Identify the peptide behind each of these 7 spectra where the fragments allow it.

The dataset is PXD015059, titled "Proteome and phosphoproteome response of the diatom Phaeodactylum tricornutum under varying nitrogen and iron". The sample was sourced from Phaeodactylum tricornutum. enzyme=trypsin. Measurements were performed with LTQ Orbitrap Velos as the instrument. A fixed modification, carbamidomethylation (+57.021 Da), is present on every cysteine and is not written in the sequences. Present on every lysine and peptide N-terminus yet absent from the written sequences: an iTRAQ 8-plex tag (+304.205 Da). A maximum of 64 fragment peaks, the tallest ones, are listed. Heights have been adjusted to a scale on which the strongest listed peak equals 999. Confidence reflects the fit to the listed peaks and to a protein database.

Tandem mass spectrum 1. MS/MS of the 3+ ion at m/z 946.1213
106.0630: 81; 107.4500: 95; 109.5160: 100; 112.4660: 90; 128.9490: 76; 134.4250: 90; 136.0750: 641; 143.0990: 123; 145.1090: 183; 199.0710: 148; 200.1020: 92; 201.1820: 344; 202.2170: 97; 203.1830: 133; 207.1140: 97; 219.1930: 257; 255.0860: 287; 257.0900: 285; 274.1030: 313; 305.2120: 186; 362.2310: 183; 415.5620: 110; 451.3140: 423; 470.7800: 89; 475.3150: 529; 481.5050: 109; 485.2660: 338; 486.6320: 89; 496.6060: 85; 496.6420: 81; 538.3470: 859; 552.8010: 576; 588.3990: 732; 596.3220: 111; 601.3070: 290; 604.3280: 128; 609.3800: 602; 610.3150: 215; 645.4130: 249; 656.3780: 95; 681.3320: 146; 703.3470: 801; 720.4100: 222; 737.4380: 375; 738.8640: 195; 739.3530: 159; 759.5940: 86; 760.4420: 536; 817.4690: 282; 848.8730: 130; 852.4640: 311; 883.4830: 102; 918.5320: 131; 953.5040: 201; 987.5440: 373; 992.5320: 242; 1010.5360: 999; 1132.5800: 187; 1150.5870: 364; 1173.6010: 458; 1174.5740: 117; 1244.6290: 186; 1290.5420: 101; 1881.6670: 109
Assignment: GLIGDGT[Phospho]SYSEGAAYGTDQASK
Certainty: 50%
Alternative assignments: GLIGDGTS[Phospho]YSEGAAYGTDQASK [45%]
The doubt is over which residue is modified.
Peak labels (top candidate): 136.0750: imm(Y) | 200.1020: QA internal | 274.1030: SEG internal | 305.2120: whole tag | 362.2310: b1 | 451.3140: y1 | 475.3150: b2 | 538.3470: y2 | 588.3990: b3 | 609.3800: y3 | 645.4130: b4 | 720.4100: y4-NH3 | 737.4380: y4 | 760.4420: b5 | 817.4690: b6 | 852.4640: y5 | 953.5040: y6 | 987.5440: b8-H3PO4 | 992.5320: y7-H2O | 1010.5360: y7 | 1150.5870: b9-H3PO4 | 1173.6010: y8 | 1244.6290: y9

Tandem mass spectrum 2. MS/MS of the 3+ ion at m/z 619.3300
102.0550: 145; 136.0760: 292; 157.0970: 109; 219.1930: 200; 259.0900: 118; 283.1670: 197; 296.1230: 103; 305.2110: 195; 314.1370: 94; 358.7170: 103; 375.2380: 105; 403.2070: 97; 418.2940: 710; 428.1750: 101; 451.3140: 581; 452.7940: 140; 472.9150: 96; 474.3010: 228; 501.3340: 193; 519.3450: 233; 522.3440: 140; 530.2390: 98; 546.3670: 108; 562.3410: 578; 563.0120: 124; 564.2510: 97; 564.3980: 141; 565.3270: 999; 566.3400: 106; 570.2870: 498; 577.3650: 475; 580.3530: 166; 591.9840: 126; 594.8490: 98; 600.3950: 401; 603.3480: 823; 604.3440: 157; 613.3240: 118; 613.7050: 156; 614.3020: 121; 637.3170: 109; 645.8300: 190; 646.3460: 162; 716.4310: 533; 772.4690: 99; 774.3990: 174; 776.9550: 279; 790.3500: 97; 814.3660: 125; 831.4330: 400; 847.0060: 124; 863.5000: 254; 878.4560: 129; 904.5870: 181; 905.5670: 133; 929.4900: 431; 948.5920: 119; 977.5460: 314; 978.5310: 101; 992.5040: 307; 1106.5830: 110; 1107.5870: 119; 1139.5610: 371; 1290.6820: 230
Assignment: LM[Oxidation]PSENFIEVLSR picked at isotope +1
Certainty: 99%
Peak labels: 102.0550: imm(E) | 296.1230: PSE-H2O internal | 305.2110: whole tag | 314.1370: PSE internal | 358.7170: y6++ | 375.2380: y3 | 418.2940: b1 | 428.1750: PSEN internal | 474.3010: y4 | 501.3340: b2-CH4SO | 565.3270: b2 | 603.3480: y5 | 613.3240: precursor-NH3+++ | 637.3170: y11-NH3++ | 645.8300: y11++ | 716.4310: y6 | 863.5000: y7 | 878.4560: b5 | 977.5460: y8 | 992.5040: b6 | 1106.5830: y9 | 1107.5870: y9 isotope | 1139.5610: b7 | 1290.6820: y11

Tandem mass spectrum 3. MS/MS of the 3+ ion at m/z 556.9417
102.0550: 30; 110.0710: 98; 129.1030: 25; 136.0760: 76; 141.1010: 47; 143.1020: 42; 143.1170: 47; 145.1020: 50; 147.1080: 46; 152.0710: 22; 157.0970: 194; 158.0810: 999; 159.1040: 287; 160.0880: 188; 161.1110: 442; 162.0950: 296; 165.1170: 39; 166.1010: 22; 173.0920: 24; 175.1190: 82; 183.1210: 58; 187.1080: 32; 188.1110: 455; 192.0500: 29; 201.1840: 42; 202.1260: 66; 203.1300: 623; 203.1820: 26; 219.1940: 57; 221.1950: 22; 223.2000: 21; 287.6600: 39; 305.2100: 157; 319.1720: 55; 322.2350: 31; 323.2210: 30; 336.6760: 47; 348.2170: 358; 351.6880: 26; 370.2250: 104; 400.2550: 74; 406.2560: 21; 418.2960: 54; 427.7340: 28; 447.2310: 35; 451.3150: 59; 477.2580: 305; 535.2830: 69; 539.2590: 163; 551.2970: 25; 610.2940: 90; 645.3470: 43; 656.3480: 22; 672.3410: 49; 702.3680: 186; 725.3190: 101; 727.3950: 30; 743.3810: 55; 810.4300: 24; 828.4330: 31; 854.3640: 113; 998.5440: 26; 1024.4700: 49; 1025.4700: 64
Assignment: GDPAGLEDYQGSR
Certainty: 99%
Peak labels: 102.0550: imm(E) | 136.0760: imm(Y) | 160.0880: y3++ | 175.1190: y1 | 305.2100: whole tag | 319.1720: y3 | 447.2310: y4 | 477.2580: b2 | 610.2940: y5 | 645.3470: b4 | 702.3680: b5 | 725.3190: y6 | 854.3640: y7 | 1024.4700: y9

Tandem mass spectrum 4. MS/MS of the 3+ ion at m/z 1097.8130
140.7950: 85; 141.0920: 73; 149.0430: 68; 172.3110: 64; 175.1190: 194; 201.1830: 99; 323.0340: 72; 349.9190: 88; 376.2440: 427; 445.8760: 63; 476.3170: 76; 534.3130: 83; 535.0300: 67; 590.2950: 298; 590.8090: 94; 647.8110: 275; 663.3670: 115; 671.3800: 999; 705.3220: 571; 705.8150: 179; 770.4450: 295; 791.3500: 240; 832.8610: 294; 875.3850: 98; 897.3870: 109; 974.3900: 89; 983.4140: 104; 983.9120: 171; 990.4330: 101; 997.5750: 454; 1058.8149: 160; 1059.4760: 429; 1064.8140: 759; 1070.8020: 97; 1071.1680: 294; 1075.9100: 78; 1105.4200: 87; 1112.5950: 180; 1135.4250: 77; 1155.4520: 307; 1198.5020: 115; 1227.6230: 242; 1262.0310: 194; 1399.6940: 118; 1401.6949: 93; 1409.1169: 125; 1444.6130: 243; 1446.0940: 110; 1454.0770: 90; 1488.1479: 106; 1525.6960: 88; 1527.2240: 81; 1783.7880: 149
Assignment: ASAESSRADDDGDT[Phospho]EGDDDNIVPGAVTAR picked at isotope +1
Certainty: 99%
Peak labels: 175.1190: y1 | 376.2440: b1 | 534.3130: b3 | 590.2950: b9++ | 647.8110: b10++ | 663.3670: b4 | 671.3800: y7 | 705.3220: b11++ | 770.4450: y8 | 791.3500: b13++ | 832.8610: b14-H3PO4++ | 897.3870: b15-H3PO4++ | 983.4140: b17-H3PO4++ | 983.9120: b17-H3PO4++ isotope | 997.5750: y10 | 1064.8140: precursor-H3PO4+++ | 1105.4200: y21-NH3++ | 1112.5950: y11 | 1155.4520: b20-H3PO4++ | 1227.6230: y12 | 1262.0310: y24-H2O++ | 1399.6940: y14 | 1409.1169: y28-H3PO4++ | 1783.7880: y18-H3PO4

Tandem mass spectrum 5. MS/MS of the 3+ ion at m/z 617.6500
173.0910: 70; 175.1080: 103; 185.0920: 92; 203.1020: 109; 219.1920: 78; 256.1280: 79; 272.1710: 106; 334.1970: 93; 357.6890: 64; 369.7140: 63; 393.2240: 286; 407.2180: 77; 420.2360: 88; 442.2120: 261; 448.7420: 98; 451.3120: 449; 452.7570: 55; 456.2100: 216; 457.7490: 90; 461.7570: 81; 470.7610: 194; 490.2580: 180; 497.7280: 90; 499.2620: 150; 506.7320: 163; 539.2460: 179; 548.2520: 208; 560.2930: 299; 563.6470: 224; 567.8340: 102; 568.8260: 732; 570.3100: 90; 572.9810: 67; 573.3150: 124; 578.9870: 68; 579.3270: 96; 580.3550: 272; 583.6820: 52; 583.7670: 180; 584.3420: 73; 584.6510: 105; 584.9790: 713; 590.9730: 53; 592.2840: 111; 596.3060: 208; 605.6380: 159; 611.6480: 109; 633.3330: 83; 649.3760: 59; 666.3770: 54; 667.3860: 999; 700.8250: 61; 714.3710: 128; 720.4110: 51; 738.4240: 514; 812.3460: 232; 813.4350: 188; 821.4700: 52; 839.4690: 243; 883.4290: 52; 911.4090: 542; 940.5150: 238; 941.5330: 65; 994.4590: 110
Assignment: EGS[Phospho]PGVTTASEK
Certainty: 99%
Peak labels: 173.0910: TA internal | 185.0920: TT-H2O internal | 203.1020: TT internal | 334.1970: y3++ | 369.7140: y4++ | 420.2360: y5++ | 451.3120: y1 | 461.7570: y6-H2O++ | 470.7610: y6++ | 560.2930: b3-H3PO4 | 580.3550: y2 | 584.9790: precursor-H3PO4+++ | 649.3760: y3-H2O | 667.3860: y3 | 700.8250: y11-NH3++ | 714.3710: b5-H3PO4 | 720.4110: y4-H2O | 738.4240: y4 | 812.3460: b5 | 813.4350: b6-H3PO4 | 839.4690: y5 | 911.4090: b6 | 940.5150: y6

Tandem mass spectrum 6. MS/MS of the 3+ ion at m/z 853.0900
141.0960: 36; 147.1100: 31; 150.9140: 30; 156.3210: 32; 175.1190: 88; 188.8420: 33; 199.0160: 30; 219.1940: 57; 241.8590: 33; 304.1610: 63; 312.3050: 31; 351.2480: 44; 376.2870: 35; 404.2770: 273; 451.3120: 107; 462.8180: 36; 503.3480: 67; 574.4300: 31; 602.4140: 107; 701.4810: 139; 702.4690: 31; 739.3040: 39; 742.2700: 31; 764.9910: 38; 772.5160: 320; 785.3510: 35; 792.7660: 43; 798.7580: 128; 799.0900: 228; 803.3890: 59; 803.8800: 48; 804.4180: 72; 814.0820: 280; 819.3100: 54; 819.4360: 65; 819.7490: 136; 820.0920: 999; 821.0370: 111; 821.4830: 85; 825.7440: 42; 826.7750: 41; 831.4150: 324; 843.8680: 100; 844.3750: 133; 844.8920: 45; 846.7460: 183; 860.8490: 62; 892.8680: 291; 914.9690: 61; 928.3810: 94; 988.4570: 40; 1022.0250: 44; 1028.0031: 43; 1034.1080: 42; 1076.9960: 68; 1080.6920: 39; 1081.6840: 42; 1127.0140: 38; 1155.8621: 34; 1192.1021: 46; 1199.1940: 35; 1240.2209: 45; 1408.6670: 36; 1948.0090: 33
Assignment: VVVVAPPNFSEM[Oxidation]THGS[Phospho]SLER picked at isotope +1
Certainty: 30%
Alternative assignments: VVVVAPPNFSEM[Oxidation]THGSS[Phospho]LER picked at isotope +1 [20%]; VVVVAPPNFSEM[Oxidation]T[Phospho]HGSSLER picked at isotope +1 [20%]; VVVVAPPNFS[Phospho]EM[Oxidation]THGSSLER picked at isotope +1 [10%]; something unlisted [20%]
The doubt is over which residue is modified.
Peak labels (top candidate): 175.1190: y1 | 304.1610: y2 | 376.2870: a1 | 404.2770: b1 | 503.3480: b2 | 574.4300: a3 | 602.4140: b3 | 701.4810: b4 | 772.5160: b5 | 820.0920: precursor-H3PO4+++ | 831.4150: precursor-CH4SO+++ | 843.8680: y15-H3PO4++ | 844.3750: y15-H3PO4++ isotope | 846.7460: precursor-H2O+++ | 892.8680: y15++ | 914.9690: b14++ | 928.3810: y16++ | 1028.0031: y19-H3PO4++ | 1076.9960: y19++ | 1080.6920: b8

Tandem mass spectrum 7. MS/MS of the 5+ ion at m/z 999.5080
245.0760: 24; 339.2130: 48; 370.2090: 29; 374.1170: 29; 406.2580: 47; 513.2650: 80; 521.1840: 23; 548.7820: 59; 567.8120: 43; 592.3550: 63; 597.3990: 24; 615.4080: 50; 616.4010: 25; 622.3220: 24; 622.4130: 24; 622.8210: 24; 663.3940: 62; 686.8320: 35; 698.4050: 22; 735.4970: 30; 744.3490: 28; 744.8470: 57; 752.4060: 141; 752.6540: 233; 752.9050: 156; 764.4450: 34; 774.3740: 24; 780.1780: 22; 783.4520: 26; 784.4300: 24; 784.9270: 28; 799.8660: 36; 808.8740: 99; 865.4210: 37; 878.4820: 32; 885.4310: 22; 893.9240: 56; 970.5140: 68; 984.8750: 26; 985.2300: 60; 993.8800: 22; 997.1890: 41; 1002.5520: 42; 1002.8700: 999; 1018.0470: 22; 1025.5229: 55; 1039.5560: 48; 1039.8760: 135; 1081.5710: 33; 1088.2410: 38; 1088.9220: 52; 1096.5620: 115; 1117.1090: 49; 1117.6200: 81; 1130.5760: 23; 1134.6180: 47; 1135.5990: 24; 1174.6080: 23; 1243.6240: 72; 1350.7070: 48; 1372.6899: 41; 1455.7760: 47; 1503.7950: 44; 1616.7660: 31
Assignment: TSVATNM[Oxidation]AFEDELGAQPPLGFFDPLGLVADGDQEKFDRLR picked at isotope +2
Certainty: 75%
Alternative assignments: TSVATNM[Oxidation]AFEDELGAQ[Deamidated]PPLGFFDPLGLVADGDQEKFDRLR picked at isotope +1 [15%]
Either deamidation, or the instrument picked a heavier isotope.
Peak labels (top candidate): 245.0760: ED internal | 370.2090: LGAQ internal | 374.1170: EDE internal | 406.2580: b1 | 521.1840: FEDE internal | 592.3550: b3 | 663.3940: b4 | 698.4050: y8++ | 764.4450: b5 | 784.4300: y10++ | 784.9270: y10++ isotope | 878.4820: b6 | 970.5140: y23+++ | 1002.8700: y24+++ | 1025.5229: b7 | 1088.2410: y27+++ | 1096.5620: b8 | 1117.1090: y17++ | 1117.6200: y17++ isotope | 1174.6080: y18++ | 1243.6240: b9 | 1372.6899: b10 | 1503.7950: y24++